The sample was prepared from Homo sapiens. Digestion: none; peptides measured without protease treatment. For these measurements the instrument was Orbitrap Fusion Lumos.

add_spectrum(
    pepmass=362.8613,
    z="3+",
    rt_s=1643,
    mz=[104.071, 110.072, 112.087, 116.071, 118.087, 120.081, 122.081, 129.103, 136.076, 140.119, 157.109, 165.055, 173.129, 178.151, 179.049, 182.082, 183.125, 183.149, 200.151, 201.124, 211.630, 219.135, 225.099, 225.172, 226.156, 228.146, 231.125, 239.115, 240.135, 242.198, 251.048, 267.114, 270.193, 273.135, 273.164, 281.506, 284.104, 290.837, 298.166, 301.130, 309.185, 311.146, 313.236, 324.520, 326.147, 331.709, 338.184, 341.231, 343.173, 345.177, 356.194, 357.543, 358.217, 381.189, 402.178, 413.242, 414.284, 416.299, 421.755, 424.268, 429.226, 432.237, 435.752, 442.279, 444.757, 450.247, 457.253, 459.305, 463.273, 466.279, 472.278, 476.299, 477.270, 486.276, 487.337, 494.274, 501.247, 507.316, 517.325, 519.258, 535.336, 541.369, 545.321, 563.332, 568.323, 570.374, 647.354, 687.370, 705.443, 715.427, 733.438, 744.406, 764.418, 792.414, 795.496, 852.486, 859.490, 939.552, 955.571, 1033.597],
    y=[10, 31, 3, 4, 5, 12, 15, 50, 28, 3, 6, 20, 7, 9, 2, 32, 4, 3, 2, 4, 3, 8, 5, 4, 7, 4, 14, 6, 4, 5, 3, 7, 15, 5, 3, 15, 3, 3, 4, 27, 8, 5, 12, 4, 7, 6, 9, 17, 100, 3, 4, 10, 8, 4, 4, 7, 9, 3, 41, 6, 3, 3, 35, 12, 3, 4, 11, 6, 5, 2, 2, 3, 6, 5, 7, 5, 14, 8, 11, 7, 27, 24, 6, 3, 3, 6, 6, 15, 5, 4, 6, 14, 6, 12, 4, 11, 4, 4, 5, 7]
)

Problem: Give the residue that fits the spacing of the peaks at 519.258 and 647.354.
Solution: Observed difference: 128.096. Matching residue: lysine (K). Residue mass: 128.095.

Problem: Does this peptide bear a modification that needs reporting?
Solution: No, none to report.

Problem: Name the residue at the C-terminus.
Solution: Tyrosine (Y)

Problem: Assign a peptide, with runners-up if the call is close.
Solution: RADPKHSLY [0.99]

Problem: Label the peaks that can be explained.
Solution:
110.072: H immonium
112.087: R-NH3 immonium
136.076: Y immonium
182.082: y(1)
200.151: a(2)
228.146: b(2)
326.147: b(3)-NH3
338.184: internal HSL
343.173: b(3)
450.247: internal PKHS
466.279: internal KHSL
501.247: y(4)-H2O
519.258: y(4)
563.332: internal PKHSL
568.323: b(5)
647.354: y(5)
687.370: b(6)-H2O
744.406: y(6)
764.418: a(7)
792.414: b(7)